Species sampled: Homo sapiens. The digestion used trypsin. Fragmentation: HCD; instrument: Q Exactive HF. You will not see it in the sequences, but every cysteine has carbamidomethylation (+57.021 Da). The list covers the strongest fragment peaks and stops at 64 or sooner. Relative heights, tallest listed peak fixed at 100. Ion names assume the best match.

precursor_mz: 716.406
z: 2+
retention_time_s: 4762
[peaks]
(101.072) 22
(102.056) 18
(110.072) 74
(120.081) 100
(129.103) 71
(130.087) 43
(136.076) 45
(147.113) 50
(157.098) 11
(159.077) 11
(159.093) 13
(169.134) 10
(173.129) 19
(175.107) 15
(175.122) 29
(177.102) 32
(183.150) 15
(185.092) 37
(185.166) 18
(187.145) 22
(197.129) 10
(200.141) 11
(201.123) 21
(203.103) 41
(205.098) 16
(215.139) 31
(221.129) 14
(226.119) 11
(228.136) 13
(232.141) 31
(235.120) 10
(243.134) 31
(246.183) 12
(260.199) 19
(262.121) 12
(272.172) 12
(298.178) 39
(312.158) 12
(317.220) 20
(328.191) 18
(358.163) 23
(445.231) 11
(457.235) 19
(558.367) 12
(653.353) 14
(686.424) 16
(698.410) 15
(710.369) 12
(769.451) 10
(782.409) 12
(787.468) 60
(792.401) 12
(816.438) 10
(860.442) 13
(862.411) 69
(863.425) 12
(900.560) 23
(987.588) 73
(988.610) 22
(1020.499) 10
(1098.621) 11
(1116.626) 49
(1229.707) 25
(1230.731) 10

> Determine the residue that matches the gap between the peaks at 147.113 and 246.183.
The peaks are 99.070 apart, matching valine (V) with residue mass 99.068.

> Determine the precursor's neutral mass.
That works out to 1430.797 Da: (m/z − 1.00728) × 2.

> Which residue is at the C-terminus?
Lysine [K].

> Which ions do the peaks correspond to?
y(1) +K = 147.113, y(2) +V = 246.183, y(3) +A = 317.220, y(5) +QL = 558.367, y(6) +Q = 686.424, y(7) +T = 787.468, y(8) +L = 900.560, y(9) +S = 987.588, y(10) +E = 1116.626, y(11) +L = 1229.707, b(2) +TT = 203.103, b(4) +LE = 445.231, y(1)-H2O = 129.103, y(1)-NH3 = 130.087, y(7)-H2O = 769.451, y(10)-H2O = 1098.621, b(2)-H2O = 185.092, b(3)-H2O = 298.178, a(2) = 175.107, immonium Q = 101.072, immonium E = 102.056

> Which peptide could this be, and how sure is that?
* TTLESLTQQLAVK, 0.99

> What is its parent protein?
Transcription factor SOX-5 (SOX5, P35711), residues 499 to 511.

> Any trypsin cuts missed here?
The peptide contains none.

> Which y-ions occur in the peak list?
y1, y2, y3, y5, y6, y7, y8, y9, y10 and y11.

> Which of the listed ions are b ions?
b2 and b4.